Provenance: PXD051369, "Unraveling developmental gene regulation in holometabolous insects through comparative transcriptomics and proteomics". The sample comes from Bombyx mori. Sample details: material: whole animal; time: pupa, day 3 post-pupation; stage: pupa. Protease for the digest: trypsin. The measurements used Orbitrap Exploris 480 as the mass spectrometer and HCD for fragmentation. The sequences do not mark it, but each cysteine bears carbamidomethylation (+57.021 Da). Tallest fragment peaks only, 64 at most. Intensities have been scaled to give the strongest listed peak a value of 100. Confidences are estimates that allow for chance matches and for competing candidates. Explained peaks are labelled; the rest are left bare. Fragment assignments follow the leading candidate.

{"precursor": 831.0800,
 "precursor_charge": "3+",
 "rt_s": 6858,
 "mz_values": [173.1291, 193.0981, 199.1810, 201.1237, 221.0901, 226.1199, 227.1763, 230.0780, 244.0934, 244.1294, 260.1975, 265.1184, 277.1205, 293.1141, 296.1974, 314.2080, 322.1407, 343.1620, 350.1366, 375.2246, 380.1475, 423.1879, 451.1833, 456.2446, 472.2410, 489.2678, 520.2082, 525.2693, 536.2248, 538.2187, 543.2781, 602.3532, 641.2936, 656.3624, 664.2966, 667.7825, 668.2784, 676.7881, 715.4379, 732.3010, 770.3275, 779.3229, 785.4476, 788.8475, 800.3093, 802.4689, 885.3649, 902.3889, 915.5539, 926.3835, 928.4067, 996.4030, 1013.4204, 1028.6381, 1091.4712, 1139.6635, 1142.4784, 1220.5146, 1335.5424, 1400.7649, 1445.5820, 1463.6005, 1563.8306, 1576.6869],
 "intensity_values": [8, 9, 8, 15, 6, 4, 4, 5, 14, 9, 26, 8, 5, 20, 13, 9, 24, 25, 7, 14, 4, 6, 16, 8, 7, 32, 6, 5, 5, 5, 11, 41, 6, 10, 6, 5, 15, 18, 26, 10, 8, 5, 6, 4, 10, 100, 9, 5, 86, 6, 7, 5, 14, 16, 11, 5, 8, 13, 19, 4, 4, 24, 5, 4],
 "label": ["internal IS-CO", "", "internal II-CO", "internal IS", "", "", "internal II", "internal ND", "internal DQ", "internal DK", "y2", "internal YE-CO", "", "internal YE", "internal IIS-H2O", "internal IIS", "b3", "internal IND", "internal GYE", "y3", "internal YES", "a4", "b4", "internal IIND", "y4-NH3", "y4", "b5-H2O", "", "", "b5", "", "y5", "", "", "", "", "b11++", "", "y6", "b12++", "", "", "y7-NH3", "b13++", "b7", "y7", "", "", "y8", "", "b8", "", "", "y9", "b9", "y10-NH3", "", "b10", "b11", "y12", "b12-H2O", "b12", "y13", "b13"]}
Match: TGYESFDKYEDQIISIINDLK [99%]
PTMs: none
Formula: C112H171N25O39
Neutral mass: 2490.218 Da